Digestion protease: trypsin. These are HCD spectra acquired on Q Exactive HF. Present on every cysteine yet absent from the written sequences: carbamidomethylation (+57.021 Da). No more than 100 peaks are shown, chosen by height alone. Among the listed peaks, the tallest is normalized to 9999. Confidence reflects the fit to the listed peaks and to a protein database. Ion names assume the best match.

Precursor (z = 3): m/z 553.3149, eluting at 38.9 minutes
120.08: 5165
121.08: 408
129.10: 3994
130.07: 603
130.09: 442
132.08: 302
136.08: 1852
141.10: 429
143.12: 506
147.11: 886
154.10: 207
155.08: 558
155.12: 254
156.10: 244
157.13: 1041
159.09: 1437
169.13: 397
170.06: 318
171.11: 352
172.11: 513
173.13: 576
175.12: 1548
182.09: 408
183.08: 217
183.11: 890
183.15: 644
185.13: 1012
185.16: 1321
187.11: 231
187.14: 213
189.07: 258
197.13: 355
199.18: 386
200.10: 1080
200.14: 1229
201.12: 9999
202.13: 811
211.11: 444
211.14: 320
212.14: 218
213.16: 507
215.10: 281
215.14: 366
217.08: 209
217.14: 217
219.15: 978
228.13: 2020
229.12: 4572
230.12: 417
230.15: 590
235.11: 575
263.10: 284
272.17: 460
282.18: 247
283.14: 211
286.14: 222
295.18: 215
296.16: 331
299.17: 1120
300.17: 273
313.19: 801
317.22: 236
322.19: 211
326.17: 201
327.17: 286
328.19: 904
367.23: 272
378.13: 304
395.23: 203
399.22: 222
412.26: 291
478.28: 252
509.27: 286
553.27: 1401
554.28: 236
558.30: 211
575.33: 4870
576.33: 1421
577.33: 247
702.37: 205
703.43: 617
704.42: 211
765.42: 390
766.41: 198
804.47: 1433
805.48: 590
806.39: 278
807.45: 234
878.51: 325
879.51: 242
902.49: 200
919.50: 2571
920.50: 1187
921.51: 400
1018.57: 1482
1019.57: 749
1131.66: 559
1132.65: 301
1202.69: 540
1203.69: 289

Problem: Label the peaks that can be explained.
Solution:
175.12 y1 +R
322.19 y2 +F
478.28 y4 +GV
575.33 y5 +P
703.43 y6 +K
804.47 y7 +T
919.50 y8 +D
1018.57 y9 +V
1131.66 y10 +L
1202.69 y11 +A
229.12 b2 +DL
328.19 b3 +V
558.30 y5-17
211.11 b2-18
509.27 b5-18
201.12 a2
155.08 internal PG
157.13 internal AL-28
172.11 internal QA-28
185.13 internal AL
185.16 internal LV-28
187.11 internal VD-28
200.10 internal QA
200.14 internal VQ-28
212.14 internal TK-18
213.16 internal LV
215.10 internal VD
217.08 internal DT
228.13 internal VQ
230.15 internal TK
299.17 internal VQA
313.19 internal QAL
412.26 internal LVQA
120.08 F immonium
121.08 F immonium M+1
202.13 a2 M+1
230.12 b2 M+1
300.17 internal VQA M+1
576.33 y5 M+1
577.33 y5 M+2
805.48 y7 M+1
920.50 y8 M+1
921.51 y8 M+2
1019.57 y9 M+1
1203.69 y11 M+1

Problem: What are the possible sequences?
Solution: DLVQALVDTKPGVFR (0.99)

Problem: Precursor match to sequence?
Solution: Against the calculated m/z of 553.3139, the error is +1.8 ppm.

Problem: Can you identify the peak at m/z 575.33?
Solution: m/z 575.33 is identified as y5, representing the last 5 residues (PGVFR), charge 1+.